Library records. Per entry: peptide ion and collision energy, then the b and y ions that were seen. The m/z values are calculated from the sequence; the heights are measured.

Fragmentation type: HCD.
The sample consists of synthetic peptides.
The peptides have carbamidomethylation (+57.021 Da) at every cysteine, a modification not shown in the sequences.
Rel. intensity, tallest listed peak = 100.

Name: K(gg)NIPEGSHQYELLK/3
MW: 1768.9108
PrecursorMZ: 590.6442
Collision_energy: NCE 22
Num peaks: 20
147.113 8 y1+
260.197 2 y2+
357.188 9 b2+
373.281 3 y3+
465.756 6 y7++
470.272 29 b3+
489.244 7 b8++
537.783 22 y9++
602.304 3 y10++
650.830 100 y11++
665.387 4 y5+
696.367 6 b5+
699.326 6 b11++
707.372 33 y12++
755.868 15 b12++
764.394 14 y13++
793.445 6 y6+
812.410 16 b13++
840.421 3 b7+
930.504 3 y7+

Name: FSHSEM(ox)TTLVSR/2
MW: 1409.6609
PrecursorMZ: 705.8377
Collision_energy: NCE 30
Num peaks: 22
175.119 6 y1+
235.108 3 b2+
262.151 12 y2+
361.219 6 y3+
372.167 30 b3+
459.199 9 b4+
474.303 6 y4+
520.258 1 y9++
575.351 8 y5+
588.241 6 b5+
588.788 100 y10++
632.304 26 y11++
676.399 14 y6+
735.277 3 b6+
823.434 12 y7+
836.324 1 b7+
937.372 1 b8+
952.477 20 y8+
1039.509 48 y9+
1050.456 3 b9+
1149.525 4 b10+
1176.568 3 y10+

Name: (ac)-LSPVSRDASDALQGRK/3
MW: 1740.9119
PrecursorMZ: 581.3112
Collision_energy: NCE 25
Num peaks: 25
147.113 6 y1+
243.134 48 b2+
244.651 10 y4++
301.193 26 y5++
336.711 87 y6++
360.235 35 y3+
394.225 13 y7++
434.730 3 b8++
437.741 10 y8++
473.259 26 y9++
488.294 64 y4+
535.759 6 b10++
571.278 6 b11++
601.378 19 y5+
652.339 13 y12++
672.415 10 y6+
701.873 10 y13++
750.400 100 y14++
787.442 3 y7+
793.916 52 y15++
797.415 6 b7+
798.410 6 b15++
868.452 3 b8+
1070.511 13 b10+
1141.548 10 b11+

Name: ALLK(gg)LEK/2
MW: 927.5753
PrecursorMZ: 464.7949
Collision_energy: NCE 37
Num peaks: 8
147.113 52 y1+
185.128 58 b2+
276.155 29 y2+
372.734 4 y5++
389.239 77 y3+
631.377 97 y4+
744.461 100 y5+
857.545 7 y6+

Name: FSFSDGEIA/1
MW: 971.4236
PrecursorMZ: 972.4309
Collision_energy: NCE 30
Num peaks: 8
203.139 19 y2+
235.108 100 b2+
382.176 11 b3+
469.208 23 b4+
584.235 30 b5+
641.257 13 b6+
770.299 40 b7+
883.383 9 b8+